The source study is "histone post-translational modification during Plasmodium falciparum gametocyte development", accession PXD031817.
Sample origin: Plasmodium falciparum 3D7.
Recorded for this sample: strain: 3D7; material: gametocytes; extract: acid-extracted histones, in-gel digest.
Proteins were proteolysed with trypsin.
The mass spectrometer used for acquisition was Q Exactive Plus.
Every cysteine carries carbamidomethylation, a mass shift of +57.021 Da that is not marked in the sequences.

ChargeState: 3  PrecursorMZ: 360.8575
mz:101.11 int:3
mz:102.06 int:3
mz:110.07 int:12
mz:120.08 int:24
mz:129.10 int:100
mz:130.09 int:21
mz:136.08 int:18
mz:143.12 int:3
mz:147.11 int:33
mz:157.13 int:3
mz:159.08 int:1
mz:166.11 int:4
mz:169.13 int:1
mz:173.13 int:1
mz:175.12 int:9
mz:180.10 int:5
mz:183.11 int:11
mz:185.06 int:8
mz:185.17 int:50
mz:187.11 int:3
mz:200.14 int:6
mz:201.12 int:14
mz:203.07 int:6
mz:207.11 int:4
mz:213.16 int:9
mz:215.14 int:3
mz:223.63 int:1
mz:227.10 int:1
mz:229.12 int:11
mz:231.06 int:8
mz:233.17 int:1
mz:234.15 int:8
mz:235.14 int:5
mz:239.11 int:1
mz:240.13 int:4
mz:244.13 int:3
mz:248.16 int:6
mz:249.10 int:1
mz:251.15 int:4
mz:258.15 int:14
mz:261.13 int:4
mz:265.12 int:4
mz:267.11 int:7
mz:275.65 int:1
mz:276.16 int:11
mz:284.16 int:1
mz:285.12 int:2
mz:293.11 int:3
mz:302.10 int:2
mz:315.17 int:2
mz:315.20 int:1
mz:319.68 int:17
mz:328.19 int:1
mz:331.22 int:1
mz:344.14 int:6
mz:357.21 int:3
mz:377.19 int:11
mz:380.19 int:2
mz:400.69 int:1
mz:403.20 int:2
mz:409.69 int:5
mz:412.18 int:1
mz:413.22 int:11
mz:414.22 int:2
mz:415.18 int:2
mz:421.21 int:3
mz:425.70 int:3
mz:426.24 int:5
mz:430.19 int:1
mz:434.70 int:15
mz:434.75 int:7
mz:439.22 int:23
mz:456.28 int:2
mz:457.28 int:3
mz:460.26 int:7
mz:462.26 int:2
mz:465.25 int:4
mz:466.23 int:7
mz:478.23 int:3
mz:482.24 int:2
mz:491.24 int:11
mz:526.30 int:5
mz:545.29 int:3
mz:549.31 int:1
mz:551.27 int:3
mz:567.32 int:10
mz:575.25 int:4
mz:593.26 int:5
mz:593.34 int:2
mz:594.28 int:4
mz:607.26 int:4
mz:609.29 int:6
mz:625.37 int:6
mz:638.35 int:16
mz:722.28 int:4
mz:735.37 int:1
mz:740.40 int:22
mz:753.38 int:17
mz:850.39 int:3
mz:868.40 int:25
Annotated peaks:
147.11 → y1
276.16 → y2
439.22 → y3
567.32 → y4
284.16 → y4 2+
638.35 → y5
319.68 → y5 2+
753.38 → y6
377.19 → y6 2+
868.40 → y7
213.16 → b2
129.10 → y1-H2O
130.09 → y1-NH3
258.15 → y2-H2O
421.21 → y3-H2O
549.31 → y4-H2O
275.65 → y4-NH3 2+
735.37 → y6-H2O
850.39 → y7-H2O
425.70 → y7-H2O 2+
482.24 → y8-H2O 2+
185.17 → a2
200.14 → internal-AK
201.12 → internal-LD-CO
203.07 → internal-DD-CO
229.12 → internal-LD
231.06 → internal-DD
265.12 → internal-YE-CO
293.11 → internal-YE
302.10 → internal-DDA
315.17 → internal-DAK
344.14 → internal-LDD
415.18 → internal-LDDA
430.19 → internal-DDAK
478.23 → internal-DAKY
101.11 → K immonium
102.06 → E immonium
136.08 → Y immonium
Peptide: VLDDAKYEK
Confidence: 99%
Not ruled out: none in contention
Modified residues: none
Precursor error: +0.7 ppm
Residues the ladder does not order: V1-L2